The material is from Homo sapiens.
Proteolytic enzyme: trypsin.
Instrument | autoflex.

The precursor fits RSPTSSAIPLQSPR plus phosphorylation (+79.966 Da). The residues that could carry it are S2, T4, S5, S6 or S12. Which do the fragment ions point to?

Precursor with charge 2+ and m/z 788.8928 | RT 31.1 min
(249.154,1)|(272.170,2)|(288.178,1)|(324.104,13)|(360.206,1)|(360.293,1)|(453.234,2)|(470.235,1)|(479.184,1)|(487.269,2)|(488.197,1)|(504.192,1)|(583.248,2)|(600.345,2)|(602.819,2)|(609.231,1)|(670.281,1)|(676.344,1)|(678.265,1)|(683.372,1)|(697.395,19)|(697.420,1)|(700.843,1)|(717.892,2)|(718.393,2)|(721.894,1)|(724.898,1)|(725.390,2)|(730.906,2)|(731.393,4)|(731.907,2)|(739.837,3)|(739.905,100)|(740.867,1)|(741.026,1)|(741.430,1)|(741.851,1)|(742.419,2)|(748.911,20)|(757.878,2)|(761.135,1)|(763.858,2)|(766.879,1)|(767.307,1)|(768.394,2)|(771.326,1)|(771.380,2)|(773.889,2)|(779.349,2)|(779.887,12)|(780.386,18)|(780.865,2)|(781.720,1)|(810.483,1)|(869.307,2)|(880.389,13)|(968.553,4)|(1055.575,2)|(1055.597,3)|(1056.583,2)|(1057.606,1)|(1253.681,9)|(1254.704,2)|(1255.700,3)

Putting the modification on S2 matches b2 at 324.104 and y12 at 1253.681; putting it on T4 does not. Checked against b2 at 324.104, y10 at 1055.575 and y12 at 1253.681: S2 fits, no fit for S5. The signal assigned to b2 at 324.104, y9 at 968.553 and y12 at 1253.681 is compatible with S2 and not with S6. The position is S2, as in RS[Phospho]PTSSAIPLQSPR.

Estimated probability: 0.99
What each peak is:
- precursor-H3PO4^2+, 739.905
- y6, 697.395
- precursor-NH3^2+, 780.386
- b2, 324.104
- b8, 880.389
- precursor-H2O^2+, 779.887
- y12, 1253.681
- y9, 968.553
- y2, 272.170
- y10 M+1, 1056.583
- y10, 1055.575
- y4, 487.269
- y5, 600.345
- b6-H2O, 678.265
- b4-H2O, 504.192
- y4-NH3, 470.235
- b7, 767.307
- b5, 609.231
- y7, 810.483